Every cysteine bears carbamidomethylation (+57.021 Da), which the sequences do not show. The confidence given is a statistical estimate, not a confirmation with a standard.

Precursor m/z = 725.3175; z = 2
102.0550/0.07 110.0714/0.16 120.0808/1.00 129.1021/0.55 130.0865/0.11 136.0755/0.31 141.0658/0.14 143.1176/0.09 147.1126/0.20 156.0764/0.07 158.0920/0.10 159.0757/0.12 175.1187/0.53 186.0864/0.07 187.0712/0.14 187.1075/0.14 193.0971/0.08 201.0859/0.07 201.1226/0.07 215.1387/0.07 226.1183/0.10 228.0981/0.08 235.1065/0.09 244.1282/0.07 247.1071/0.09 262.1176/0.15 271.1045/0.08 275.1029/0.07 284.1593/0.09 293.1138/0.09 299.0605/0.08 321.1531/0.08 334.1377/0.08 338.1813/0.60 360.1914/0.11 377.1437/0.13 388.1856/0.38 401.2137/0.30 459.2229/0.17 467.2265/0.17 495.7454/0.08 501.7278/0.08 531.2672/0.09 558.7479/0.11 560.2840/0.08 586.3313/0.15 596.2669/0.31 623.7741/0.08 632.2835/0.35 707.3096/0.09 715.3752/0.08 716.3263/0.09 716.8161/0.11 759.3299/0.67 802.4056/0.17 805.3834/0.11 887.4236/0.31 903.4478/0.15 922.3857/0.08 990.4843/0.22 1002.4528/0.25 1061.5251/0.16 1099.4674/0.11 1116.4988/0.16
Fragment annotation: 175.1187 y_1 +R, 338.1813 y_2 +Y, 467.2265 y_3 +E, 596.2669 y_4 +E, 759.3299 y_5 +Y, 887.4236 y_6 +K, 1002.4528 y_7 +D, 501.7278 y_7 2+, 1116.4988 y_8 +N, 558.7479 y_8 2+, 632.2835 y_9 2+ +F, 187.0712 b_2 +AN(+0.98), 334.1377 b_3 +F, 158.0920 y_1-NH3, 321.1531 y_2-NH3, 1099.4674 y_8-NH3, 623.7741 y_9-NH3 2+, 159.0757 a_2, 244.1282 DK internal, 262.1176 FN internal, 275.1029 YE-H2O internal, 293.1138 YE internal, 377.1437 N(+0.98)FN internal, 102.0550 immonium E, 120.0808 immonium F, 136.0755 immonium Y
Top candidate: AN(+0.98)FNDKYEEYR (98%)
Formula: C64H88N16O23; Calculated mass: 1448.6208 Da; Share of listed intensity explained: 55%; Backbone bonds with an ion: 9 of 10; Precursor neutral mass: 1448.620 Da

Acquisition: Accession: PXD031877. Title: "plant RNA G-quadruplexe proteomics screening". Sampled organism(s): Arabidopsis thaliana. Conditions of this sample: material: 7-day-old seedling lysate. The proteins underwent trypsin digestion. Measurements were performed with Q Exactive HF-X as the instrument.